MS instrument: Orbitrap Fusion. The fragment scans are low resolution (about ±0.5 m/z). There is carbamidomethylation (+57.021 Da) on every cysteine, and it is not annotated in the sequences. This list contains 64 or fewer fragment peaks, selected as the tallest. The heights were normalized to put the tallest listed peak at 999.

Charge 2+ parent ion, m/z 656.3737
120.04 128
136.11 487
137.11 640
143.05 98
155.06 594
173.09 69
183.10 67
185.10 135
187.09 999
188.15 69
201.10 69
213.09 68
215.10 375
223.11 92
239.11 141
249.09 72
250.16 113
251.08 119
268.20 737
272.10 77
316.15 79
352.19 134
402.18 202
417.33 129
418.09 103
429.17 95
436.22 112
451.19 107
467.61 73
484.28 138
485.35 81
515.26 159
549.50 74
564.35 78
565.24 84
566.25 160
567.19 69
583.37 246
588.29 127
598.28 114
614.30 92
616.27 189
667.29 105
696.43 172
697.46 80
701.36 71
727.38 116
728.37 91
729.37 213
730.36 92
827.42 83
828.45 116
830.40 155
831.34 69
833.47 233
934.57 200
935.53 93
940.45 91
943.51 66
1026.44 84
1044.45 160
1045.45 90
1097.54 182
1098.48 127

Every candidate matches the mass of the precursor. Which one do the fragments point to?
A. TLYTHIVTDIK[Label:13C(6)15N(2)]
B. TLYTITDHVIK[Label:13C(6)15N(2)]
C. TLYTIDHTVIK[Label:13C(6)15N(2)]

It is A, TLYTHIVTDIK[Label:13C(6)15N(2)]. Number of matched b and y ions: 16 for A, 10 for B and 10 for C.

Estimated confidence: 99%
Explained peaks: 187.09 a2; 268.20 y2; 137.11 y1-H2O; 155.06 y1; 136.11 imm. Y; 215.10 b2; 583.37 y5; 833.47 y7; 729.37 b6; 934.57 y8; 616.27 b5; 1097.54 y9; 696.43 y6; 1044.45 b9; 484.28 y4; 417.33 y7²⁺; 588.29 a5; 1098.48 y9 isotope; 828.45 b7; 598.28 b5-H2O; 250.16 y2-H2O; 451.19 a4; 935.53 y8 isotope; 730.36 b6 isotope; 1045.45 b9 isotope; 1026.44 b9-H2O; 697.46 y6 isotope; 549.50 y9²⁺; 467.61 y8²⁺; 701.36 a6